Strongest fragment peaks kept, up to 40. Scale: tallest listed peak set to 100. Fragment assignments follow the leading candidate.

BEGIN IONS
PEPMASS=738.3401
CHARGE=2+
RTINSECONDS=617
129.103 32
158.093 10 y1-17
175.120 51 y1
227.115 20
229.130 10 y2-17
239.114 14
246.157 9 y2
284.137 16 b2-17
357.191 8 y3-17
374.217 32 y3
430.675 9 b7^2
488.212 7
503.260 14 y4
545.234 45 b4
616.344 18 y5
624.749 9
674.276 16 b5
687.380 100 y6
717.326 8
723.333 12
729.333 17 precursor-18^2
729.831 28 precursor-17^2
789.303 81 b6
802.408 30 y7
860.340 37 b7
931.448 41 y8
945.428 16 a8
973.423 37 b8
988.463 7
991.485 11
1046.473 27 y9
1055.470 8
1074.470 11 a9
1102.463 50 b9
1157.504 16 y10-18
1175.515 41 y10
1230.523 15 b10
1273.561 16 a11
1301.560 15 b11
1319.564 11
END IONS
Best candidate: (cam)-SREDEDALEQAR
Conf.: 0.75
Other contenders: something else, 0.25
Observed mass: 1474.666 Da

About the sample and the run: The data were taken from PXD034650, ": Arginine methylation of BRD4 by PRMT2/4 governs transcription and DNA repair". The sample was taken from Homo sapiens. Sample details: strain: HEK293T; material: Myc-BRD4 immunoprecipitate gel band; genotype: overexpression of Myc-BRD4. Protein cleavage by trypsin. For these measurements the instrument was Orbitrap Fusion Lumos and fragmentation was done by HCD.